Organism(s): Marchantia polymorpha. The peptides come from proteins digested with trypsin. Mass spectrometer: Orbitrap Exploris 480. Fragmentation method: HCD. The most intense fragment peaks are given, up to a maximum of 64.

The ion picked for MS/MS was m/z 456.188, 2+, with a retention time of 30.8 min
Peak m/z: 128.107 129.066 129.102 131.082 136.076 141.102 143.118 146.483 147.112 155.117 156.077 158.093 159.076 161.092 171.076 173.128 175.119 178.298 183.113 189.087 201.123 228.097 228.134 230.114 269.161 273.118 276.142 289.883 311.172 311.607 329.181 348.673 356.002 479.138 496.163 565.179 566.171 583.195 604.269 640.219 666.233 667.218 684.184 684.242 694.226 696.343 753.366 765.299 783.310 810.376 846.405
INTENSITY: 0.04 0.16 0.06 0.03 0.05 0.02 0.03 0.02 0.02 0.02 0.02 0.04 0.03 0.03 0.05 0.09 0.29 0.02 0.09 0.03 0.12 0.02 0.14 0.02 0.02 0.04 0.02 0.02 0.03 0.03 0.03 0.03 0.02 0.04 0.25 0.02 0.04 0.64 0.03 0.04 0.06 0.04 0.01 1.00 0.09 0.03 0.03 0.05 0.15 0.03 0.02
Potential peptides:
* GAVTSGC[Methylthio]DR - near certain
Theoretical neutral mass: 910.3637 Da | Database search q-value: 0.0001 | Order not shown by the fragments: G1-A2, G6-D8
Ions assigned: 175.119 [y_1], 496.163 [y_4], 583.195 [y_5], 684.242 [y_6], 783.310 [y_7], 129.066 [b_2], 228.134 [b_3], 329.181 [b_4], 158.093 [y_1-NH3], 273.118 [y_2-NH3], 479.138 [y_4-NH3], 565.179 [y_5-H2O], 566.171 [y_5-NH3], 666.233 [y_6-H2O], 667.218 [y_6-NH3], 765.299 [y_7-H2O], 311.172 [b_4-H2O], 161.092 [internal TS-CO], 171.076 [internal TS-H2O], 173.128 [internal VT-CO], 183.113 [internal VT-H2O], 189.087 [internal TS], 201.123 [internal VT]